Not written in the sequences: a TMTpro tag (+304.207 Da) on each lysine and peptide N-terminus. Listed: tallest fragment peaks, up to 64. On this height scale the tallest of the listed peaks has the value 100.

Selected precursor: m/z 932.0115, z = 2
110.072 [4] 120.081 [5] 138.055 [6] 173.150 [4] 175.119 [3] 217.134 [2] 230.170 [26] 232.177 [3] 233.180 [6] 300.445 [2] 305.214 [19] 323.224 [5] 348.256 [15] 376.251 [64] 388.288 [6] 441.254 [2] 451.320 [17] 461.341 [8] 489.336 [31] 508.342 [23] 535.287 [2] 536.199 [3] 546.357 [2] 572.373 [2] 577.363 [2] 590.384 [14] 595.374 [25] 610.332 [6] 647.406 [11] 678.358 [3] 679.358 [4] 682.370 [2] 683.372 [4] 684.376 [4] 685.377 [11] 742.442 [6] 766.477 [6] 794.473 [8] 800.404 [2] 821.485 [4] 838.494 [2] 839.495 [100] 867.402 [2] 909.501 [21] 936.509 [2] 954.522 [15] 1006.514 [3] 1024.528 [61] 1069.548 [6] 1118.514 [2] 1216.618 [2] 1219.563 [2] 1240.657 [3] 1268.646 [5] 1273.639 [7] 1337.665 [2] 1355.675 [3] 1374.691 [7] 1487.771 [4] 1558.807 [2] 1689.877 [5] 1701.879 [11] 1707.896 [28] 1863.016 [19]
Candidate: AITGFDDPFSGK
Certainty: 99%
Modified residues: only the fixed ones; Formula: C73[13C]14H133N15[15N]4O25; Monoisotopic mass: 1862.0071 Da; Matched intensity: 76%; Backbone bonds with an ion: 11 of 11; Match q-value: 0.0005; Protein match: Desmoplakin (DSP, P15924); Protein positions: 2092-2103; Observed mass: 1862.008 Da
Marked peaks: 839.495 y5; 376.251 b1; 1024.528 b7; 489.336 b2; 595.374 y3; 508.342 y2; 909.501 b6; 1863.016 p; 305.214 whole tag; 451.320 y1; 348.256 a1; 954.522 y6; 590.384 b3; 647.406 b4; 461.341 a2; 794.473 b5; 1374.691 y10; 1273.639 y9; 742.442 y4; 1069.548 y7; 766.477 a5; 120.081 imm F; 1268.646 b9; 821.485 y5-H2O; 1487.771 y11; 1006.514 b7-H2O; 1240.657 a9; 1355.675 b10; 1216.618 y8; 1337.665 b10-H2O; 577.363 y3-H2O; 936.509 y6-H2O; 572.373 b3-H2O

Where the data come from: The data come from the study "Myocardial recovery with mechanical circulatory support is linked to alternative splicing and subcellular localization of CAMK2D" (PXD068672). Sample organism: Homo sapiens. Experimental condition: material: left ventricular myocardium. Proteins were subjected to digestion with trypsin. The spectra were recorded on Q Exactive HF-X. Processing: isotope clusters collapsed and converted to charge 1; other peaks left as measured.